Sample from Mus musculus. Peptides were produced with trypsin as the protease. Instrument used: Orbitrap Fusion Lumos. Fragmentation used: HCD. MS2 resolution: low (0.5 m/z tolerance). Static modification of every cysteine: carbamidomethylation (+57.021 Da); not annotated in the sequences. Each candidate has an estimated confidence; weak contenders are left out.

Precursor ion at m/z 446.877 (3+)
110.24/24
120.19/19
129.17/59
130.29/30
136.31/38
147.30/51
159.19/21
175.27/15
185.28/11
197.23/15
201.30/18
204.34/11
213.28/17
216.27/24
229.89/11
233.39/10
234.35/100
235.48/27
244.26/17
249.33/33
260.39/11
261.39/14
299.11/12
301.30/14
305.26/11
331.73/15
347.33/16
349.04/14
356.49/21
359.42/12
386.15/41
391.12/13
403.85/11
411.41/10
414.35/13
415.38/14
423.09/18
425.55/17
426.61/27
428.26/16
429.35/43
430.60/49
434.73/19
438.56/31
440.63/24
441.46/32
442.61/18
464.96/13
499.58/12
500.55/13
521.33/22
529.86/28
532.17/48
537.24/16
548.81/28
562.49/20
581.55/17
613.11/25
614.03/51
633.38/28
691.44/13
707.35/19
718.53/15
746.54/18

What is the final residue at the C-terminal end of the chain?
K (lysine).

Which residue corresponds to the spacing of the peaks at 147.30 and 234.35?
Taking the difference yields 87.05, in agreement with serine (S), residue mass 87.03.

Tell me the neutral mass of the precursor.
Taking the proton mass 1.00728 off the m/z and then multiplying by 3 gives 1337.609 Da.

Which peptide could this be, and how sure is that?
IYAM(ox)HWATDSK, 98%

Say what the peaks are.
y(1) 147.30, y(2) 234.35, y(5) 521.33, y(5)++ 261.39, y(6) 707.35, y(7)++ 423.09, y(9)++ 532.17, y(1)-H2O 129.17, a(2) 249.33, imm. H 110.24, imm. Y 136.31, imm. W 159.19

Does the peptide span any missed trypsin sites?
No missed sites.

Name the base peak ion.
You are looking at y(2) at m/z 234.35, which corresponds to the last 2 residues (SK), charge 1+.

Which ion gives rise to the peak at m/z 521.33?
m/z 521.33 = y(5); the last 5 residues (ATDSK), charge 1+.